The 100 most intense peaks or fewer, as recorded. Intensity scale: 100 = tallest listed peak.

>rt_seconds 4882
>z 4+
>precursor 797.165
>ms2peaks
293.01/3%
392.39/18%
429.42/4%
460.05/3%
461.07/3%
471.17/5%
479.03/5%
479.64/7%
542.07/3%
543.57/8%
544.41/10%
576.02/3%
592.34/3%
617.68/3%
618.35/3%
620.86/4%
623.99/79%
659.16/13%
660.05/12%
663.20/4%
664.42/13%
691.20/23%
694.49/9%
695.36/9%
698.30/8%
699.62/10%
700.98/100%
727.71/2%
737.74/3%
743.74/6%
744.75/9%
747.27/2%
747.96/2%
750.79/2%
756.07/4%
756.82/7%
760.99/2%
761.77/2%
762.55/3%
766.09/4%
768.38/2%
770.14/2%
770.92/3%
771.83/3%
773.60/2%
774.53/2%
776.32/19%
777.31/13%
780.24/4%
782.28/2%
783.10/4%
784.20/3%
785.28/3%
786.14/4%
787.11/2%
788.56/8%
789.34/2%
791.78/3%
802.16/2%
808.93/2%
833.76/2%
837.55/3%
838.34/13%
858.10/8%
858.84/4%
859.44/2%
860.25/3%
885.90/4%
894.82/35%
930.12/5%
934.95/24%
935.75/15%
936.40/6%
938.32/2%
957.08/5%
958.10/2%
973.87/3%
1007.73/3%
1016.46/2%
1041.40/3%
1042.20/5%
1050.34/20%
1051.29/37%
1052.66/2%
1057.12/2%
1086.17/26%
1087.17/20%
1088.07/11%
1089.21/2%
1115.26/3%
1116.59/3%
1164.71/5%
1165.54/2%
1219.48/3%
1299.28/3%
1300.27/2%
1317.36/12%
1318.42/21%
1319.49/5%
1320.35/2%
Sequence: (tmt)-QAFSMYEPGSALK(tmt)PFGGTPGDELATR - near certain, 99%
PTMs: a TMT 6/10/11-plex tag on the N-terminus and a TMT 6/10/11-plex tag on K13; Calculated mass: 3184.6269 Da; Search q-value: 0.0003; Protein: ARF GTPase-activating protein GIT1 (Git1, Q68FF6); Species: Mus musculus; Residues whose order the peaks leave open: Q1-Y6, P8-S10, P14-G16, G17-R26
Annotation: 700.98 [y19+++] | 894.82 [y15++] | 934.95 [b13++] | 1050.34 [y19++] | 776.32 [b5-H2O+] | 664.42 [b10++] | 838.34 [y14++] | 659.16 [y13++] | 930.12 [y16++] | 1115.26 [y20++] | 1016.46 [y10+]

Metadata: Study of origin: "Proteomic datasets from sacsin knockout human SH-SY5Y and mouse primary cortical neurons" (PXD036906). Organism(s): Mus musculus. Proteolysis was carried out with trypsin. Precursors were fragmented using CID. Fragment masses are of low resolution, good to about 0.5 m/z.